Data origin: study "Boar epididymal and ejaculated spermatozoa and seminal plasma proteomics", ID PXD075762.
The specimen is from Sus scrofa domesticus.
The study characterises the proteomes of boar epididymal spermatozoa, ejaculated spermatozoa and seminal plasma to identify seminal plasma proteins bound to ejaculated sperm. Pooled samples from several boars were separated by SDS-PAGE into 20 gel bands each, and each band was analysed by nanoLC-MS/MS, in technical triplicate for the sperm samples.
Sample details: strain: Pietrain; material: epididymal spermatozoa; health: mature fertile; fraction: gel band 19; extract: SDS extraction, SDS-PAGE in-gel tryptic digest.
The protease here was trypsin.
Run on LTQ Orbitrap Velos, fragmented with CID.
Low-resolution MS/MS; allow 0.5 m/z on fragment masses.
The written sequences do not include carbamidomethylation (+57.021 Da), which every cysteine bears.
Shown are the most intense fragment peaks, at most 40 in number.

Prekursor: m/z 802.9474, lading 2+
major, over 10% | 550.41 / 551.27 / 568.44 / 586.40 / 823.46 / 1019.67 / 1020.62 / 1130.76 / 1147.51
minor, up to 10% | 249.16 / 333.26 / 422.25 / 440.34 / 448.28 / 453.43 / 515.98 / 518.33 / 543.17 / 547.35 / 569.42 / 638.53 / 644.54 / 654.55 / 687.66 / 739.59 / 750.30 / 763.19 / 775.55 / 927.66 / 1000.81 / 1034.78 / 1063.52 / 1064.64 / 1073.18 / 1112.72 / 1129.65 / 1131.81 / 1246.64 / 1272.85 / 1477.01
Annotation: 333.26: y(3)+ | 448.28: y(4)+ | 547.35: y(5)+ | 823.46: y(7)+ | 1019.67: y(9)+ | 1147.51: y(10)+ | 638.53: y(11)++ | 586.40: b(5)+ | 1272.85: b(11)+ | 1129.65: y(10)-H2O+ | 1130.76: y(10)-NH3+ | 440.34: b(4)-H2O+ | 568.44: b(5)-H2O+ | 927.66: b(8)-H2O+ | 1020.62: y(9)+ isotope | 1131.81: y(10)-NH3+ isotope
Plausible peptides:
1. ETVKQPVYIVDVSK (99%)
Modified residues: none; Molecular formula: C73H121N17O23; Precursor error: -1.2 ppm; Share of listed intensity explained: 67%; Bond coverage: 7 of 13; Observed mass: 1603.880 Da; Order not fixed by the main ion series: E1-V3, P6-V7, Y8-I9, V12-K14